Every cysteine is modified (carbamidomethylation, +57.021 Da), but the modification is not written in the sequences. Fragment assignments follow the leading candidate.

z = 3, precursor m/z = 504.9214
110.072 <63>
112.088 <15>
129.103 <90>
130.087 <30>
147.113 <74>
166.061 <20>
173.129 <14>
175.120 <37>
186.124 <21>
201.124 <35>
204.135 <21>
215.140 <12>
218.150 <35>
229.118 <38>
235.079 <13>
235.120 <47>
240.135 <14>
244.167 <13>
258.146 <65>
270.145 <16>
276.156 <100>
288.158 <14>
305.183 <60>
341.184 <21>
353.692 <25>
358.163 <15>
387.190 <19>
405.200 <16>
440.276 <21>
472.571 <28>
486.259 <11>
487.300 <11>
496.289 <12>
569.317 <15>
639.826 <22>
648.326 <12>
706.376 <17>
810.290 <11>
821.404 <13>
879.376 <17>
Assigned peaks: 147.113: y1, 440.276: y3, 569.317: y4, 706.376: y5, 353.692: y5^2, 821.404: y6, 639.826: y10^2, 472.571: y11^3, 235.120: b2, 129.103: y1-H2O, 130.087: y1-NH3, 276.156: y4-H2O^2, 110.072: immonium H, 112.088: immonium R-NH3
ID: PHNVMIDHEHRK (confidence 0.99)
Mods: none
Chemical formula: C64H101N23O18S
Calculated monoisotopic mass: 1511.7416 Da
Precursor error: +0.5 ppm
Intensity explained: 49%
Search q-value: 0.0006
Residues whose order the peaks leave open: N3-I6, H10-R11

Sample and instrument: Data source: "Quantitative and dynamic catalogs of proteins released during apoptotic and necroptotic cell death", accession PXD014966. Sample origin: Homo sapiens. Sample conditions: time: 7 h; method: label-free. For digestion, trypsin was used. Fragmented using HCD.